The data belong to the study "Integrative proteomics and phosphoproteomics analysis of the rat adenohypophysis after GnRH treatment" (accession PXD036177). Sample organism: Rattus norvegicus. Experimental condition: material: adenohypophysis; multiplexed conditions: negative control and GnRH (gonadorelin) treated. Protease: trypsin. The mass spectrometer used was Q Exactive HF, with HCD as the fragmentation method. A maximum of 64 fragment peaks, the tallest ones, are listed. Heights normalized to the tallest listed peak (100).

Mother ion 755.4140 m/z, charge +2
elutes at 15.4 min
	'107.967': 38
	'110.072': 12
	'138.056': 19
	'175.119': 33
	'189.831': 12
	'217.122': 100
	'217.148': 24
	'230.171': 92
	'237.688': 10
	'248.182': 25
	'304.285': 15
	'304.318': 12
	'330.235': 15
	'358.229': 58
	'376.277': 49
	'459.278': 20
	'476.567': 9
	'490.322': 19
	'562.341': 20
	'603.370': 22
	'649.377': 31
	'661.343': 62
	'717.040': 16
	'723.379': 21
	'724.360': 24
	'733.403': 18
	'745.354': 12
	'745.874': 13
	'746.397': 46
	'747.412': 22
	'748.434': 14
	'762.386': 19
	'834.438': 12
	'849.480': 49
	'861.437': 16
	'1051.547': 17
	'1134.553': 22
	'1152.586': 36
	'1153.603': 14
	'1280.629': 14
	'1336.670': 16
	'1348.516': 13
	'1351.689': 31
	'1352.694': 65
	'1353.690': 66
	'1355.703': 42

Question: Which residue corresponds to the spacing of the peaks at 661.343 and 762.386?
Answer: Difference 101.043, in line with threonine (T) (residue mass 101.048).

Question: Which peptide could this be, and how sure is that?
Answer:
1) [TMT6plex]-QTSDTVSGEK[TMT6plex]	very strong

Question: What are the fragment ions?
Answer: 230.171 is cleaved tag, 661.343 is b4, 358.229 is b1, 849.480 is y6, 376.277 is y1, 746.397 is p-H2O++, 1152.586 is y9, 649.377 is y4, 1134.553 is b9, 459.278 is b2, 562.341 is y3, 762.386 is b5, 1051.547 is y8, 330.235 is a1, 748.434 is y5, 745.354 is b5-NH3

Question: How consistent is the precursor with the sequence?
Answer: The calculated m/z is 755.4117, so the error is +3.1 ppm.